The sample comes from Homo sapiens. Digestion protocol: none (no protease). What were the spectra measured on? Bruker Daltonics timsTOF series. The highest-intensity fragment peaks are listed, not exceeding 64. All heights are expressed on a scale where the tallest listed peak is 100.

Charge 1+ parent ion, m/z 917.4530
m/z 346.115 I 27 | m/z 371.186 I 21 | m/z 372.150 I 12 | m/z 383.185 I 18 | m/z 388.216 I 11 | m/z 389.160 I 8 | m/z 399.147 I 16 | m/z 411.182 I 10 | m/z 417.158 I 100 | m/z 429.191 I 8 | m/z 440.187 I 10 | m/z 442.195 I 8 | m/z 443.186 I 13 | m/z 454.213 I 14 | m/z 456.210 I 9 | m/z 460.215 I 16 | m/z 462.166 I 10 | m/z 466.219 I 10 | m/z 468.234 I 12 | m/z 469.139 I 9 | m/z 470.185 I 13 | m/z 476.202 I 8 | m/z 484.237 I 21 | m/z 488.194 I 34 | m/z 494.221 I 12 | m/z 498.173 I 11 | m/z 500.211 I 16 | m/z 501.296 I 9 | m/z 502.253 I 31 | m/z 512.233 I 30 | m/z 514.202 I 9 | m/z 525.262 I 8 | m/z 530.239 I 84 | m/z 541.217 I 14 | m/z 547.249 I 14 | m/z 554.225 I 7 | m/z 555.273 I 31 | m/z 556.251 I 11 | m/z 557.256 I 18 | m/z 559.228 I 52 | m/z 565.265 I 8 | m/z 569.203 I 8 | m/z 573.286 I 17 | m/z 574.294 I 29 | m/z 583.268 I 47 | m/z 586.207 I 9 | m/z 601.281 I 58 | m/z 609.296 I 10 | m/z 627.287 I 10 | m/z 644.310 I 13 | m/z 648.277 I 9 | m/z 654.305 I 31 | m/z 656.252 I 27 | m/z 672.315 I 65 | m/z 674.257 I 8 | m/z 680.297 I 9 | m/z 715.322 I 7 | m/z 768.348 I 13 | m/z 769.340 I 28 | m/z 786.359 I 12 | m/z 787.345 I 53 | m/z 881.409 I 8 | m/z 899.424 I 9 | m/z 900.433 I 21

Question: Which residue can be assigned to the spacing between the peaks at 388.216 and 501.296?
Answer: Difference 113.080, in line with leucine or isoleucine (L/I) (residue mass 113.084).

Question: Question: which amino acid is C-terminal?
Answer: L/I, that is, leucine or isoleucine.

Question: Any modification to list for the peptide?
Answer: None.

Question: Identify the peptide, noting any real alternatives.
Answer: TEDAIAANL
Estimated probability: 0.99

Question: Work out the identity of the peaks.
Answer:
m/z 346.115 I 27 b3 | m/z 371.186 I 21 y4-NH3 | m/z 372.150 I 12 n/a | m/z 383.185 I 18 n/a | m/z 388.216 I 11 y4 | m/z 389.160 I 8 a4 | m/z 399.147 I 16 b4-H2O | m/z 411.182 I 10 n/a | m/z 417.158 I 100 b4 | m/z 429.191 I 8 internal-EDAI | m/z 440.187 I 10 n/a | m/z 442.195 I 8 n/a | m/z 443.186 I 13 n/a | m/z 454.213 I 14 n/a | m/z 456.210 I 9 n/a | m/z 460.215 I 16 n/a | m/z 462.166 I 10 n/a | m/z 466.219 I 10 n/a | m/z 468.234 I 12 n/a | m/z 469.139 I 9 n/a | m/z 470.185 I 13 n/a | m/z 476.202 I 8 n/a | m/z 484.237 I 21 n/a | m/z 488.194 I 34 n/a | m/z 494.221 I 12 n/a | m/z 498.173 I 11 n/a | m/z 500.211 I 16 n/a | m/z 501.296 I 9 y5 | m/z 502.253 I 31 a5 | m/z 512.233 I 30 b5-H2O | m/z 514.202 I 9 n/a | m/z 525.262 I 8 n/a | m/z 530.239 I 84 b5 | m/z 541.217 I 14 n/a | m/z 547.249 I 14 n/a | m/z 554.225 I 7 n/a | m/z 555.273 I 31 n/a | m/z 556.251 I 11 n/a | m/z 557.256 I 18 n/a | m/z 559.228 I 52 n/a | m/z 565.265 I 8 n/a | m/z 569.203 I 8 n/a | m/z 573.286 I 17 a6 | m/z 574.294 I 29 n/a | m/z 583.268 I 47 b6-H2O | m/z 586.207 I 9 n/a | m/z 601.281 I 58 b6 | m/z 609.296 I 10 n/a | m/z 627.287 I 10 n/a | m/z 644.310 I 13 a7 | m/z 648.277 I 9 n/a | m/z 654.305 I 31 b7-H2O | m/z 656.252 I 27 n/a | m/z 672.315 I 65 b7 | m/z 674.257 I 8 n/a | m/z 680.297 I 9 n/a | m/z 715.322 I 7 n/a | m/z 768.348 I 13 b8-H2O | m/z 769.340 I 28 b8-NH3 | m/z 786.359 I 12 b8 | m/z 787.345 I 53 n/a | m/z 881.409 I 8 n/a | m/z 899.424 I 9 precursor-H2O | m/z 900.433 I 21 precursor-NH3

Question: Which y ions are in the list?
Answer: y4 and y5.